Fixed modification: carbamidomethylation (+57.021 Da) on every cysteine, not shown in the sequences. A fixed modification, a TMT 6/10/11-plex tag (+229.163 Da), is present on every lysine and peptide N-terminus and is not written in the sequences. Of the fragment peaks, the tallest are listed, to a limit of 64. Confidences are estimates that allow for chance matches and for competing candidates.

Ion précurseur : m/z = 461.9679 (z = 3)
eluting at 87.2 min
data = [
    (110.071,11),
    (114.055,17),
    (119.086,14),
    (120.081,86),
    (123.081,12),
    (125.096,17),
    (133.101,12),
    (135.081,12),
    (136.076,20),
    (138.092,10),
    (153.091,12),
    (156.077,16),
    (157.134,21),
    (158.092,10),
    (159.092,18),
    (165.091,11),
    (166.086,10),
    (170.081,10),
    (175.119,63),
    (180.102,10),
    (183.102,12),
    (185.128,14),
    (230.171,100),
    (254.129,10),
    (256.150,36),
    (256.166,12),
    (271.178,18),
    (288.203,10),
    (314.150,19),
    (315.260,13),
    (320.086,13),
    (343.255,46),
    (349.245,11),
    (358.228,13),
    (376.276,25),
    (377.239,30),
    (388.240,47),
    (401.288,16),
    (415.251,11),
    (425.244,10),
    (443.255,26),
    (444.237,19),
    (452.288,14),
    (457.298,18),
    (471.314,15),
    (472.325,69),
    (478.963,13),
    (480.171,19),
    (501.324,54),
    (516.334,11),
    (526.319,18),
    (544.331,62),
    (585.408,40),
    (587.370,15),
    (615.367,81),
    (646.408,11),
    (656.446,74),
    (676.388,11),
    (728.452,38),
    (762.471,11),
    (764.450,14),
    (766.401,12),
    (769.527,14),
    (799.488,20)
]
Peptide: INSAIAIAILR, probability 99%
Modifications: only the fixed ones
Calculated mass: 1382.8812 Da
Taxon: Synechococcus elongatus
Order not fixed by the main ion series: none
Fragment matches: 230.171 [cleaved tag] | 615.367 [b4] | 656.446 [y6] | 472.325 [y4] | 175.119 [y1] | 544.331 [b3] | 343.255 [b1] | 585.408 [y5] | 728.452 [b5] | 157.134 [int AI-CO] | 799.488 [b6] | 457.298 [b2] | 271.178 [y2-NH3] | 526.319 [b3-H2O] | 401.288 [y3] | 587.370 [a4] | 185.128 [int AI] | 769.527 [y7] | 315.260 [a1] | 256.166 [int AIA] | 516.334 [a3] | 158.092 [y1-NH3] | 288.203 [y2]

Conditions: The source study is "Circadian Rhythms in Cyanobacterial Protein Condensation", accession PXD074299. Sample origin: Synechococcus elongatus PCC 7942 = FACHB-805. Experimental condition: strain: PCC 7942; time: dusk; extract: soluble supernatant fraction. Protease for the digest: trypsin. Measured on Orbitrap Fusion Lumos (HCD).